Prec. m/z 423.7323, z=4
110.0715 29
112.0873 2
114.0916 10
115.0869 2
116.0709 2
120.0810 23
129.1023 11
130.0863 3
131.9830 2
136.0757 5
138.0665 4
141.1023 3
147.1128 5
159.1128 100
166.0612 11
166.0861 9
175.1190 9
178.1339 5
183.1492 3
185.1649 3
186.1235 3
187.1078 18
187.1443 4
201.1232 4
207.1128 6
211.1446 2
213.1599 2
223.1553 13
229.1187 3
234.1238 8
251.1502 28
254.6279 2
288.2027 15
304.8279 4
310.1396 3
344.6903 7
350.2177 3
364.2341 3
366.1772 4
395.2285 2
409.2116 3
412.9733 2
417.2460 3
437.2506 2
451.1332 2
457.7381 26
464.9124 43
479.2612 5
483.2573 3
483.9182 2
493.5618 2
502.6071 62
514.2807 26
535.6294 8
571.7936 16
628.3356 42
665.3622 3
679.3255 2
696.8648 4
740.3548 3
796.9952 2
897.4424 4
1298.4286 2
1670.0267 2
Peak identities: 175.1190 [y1 +R], 288.2027 [y2 +L], 417.2460 [y3 +E], 344.6903 [y5^2 +RD], 409.2116 [y6^2 +E], 457.7381 [y7^2 +P], 514.2807 [y8^2 +L], 571.7936 [y9^2 +D], 628.3356 [y10^2 +I], 696.8648 [y11^2 +H], 464.9124 [y11^3], 502.6071 [y12^3 +L], 535.6294 [y13^3 +V], 187.1078 [b2 +SV], 437.2506 [b4 +LH], 665.3622 [b6 +ID], 897.4424 [y7-NH3], 159.1128 [a2], 183.1492 [internal-LP-CO], 185.1649 [internal-VL-CO], 201.1232 [internal-ID-CO], 211.1446 [internal-LP], 213.1599 [internal-VL], 223.1553 [internal-LH-CO], 229.1187 [internal-ID], 251.1502 [internal-LH], 350.2177 [internal-VLH], 364.2341 [internal-LHI], 366.1772 [internal-HID], 479.2612 [internal-LHID], 740.3548 [internal-PERDEL], 110.0715 [imm. H], 112.0873 [imm. R-NH3]
Interpretation: SVLHIDLPERDELR
Probability correct: 99%
Modified residues: none; Molecular formula: C73H122N22O24; Share of listed intensity explained: 77%; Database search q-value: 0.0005; From protein: Transcriptional regulator CtsR (ctsR, P37568); Organism: Bacillus subtilis; Precursor neutral mass: 1690.900 Da

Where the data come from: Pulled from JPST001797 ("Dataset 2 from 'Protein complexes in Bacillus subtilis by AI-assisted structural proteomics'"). Sample from Bacillus subtilis subsp. subtilis str. 168. In-cell DSSO crosslinking, lysis, insoluble debris fraction, tryptic digestion, SCX enrichment/fractionation then peptide SEC; LC-MS/MS on Q Exactive HF with Ultimate 3000 UHPLC. Sample details: strain: 168; material: cell debris (insoluble fraction); treatment: in-cell crosslinking with DSSO; fraction: SCX 14. The protein sample was treated with trypsin for digestion. The data come from Q Exactive HF.